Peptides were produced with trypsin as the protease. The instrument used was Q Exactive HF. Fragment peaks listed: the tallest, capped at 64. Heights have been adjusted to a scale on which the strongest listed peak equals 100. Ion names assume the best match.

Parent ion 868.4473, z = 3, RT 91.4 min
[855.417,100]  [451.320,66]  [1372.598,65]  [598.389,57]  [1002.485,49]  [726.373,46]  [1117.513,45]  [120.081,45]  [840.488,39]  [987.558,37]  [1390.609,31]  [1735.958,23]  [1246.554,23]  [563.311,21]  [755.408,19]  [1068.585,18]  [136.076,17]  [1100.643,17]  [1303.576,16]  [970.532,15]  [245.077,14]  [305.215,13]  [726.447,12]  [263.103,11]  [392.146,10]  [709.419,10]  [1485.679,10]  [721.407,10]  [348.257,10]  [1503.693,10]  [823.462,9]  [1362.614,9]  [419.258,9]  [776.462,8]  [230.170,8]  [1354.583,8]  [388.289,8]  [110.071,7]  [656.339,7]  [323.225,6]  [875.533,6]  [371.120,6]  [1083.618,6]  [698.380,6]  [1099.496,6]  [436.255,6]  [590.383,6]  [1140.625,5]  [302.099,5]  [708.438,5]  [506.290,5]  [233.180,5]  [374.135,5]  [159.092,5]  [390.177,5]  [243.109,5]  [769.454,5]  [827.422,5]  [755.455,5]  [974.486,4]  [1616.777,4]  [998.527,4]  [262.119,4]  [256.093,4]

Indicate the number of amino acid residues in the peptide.
The peptide has 17 residues.

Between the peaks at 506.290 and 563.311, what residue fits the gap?
With a residue mass of 57.021, glycine (G) matches the gap of 57.021.

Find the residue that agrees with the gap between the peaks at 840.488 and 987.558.
The residue mass of phenylalanine (F) is 147.068, which matches the gap of 147.070.

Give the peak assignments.
451.32 y1 | 598.39 y2 | 726.45 y3 | 840.49 y4 | 987.56 y5 | 1100.64 y6 | 419.26 b1 | 506.29 b2 | 563.31 b3 | 726.37 b4 | 855.42 b5 | 1002.49 b6 | 1117.51 b7 | 1246.55 b8 | 1303.58 b9 | 1390.61 b10 | 1503.69 b11 | 1616.78 b12 | 708.44 y3-H2O | 709.42 y3-NH3 | 823.46 y4-NH3 | 970.53 y5-NH3 | 1083.62 y6-NH3 | 1099.50 b7-H2O | 1372.60 b10-H2O | 1485.68 b11-H2O | 698.38 a4 | 827.42 a5 | 974.49 a6 | 1362.61 a10 | 243.11 int NQ | 245.08 int DE | 262.12 int FN | 263.10 int FD | 302.10 int DEG | 374.14 int EFD-H2O | 390.18 int FNQ | 392.15 int EFD | 120.08 Imm-F | 136.08 Imm-Y | 305.22 tag ion

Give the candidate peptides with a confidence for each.
1. (tmtpro)-NSGYEFDEGSIIFNQFK(tmtpro) [99%]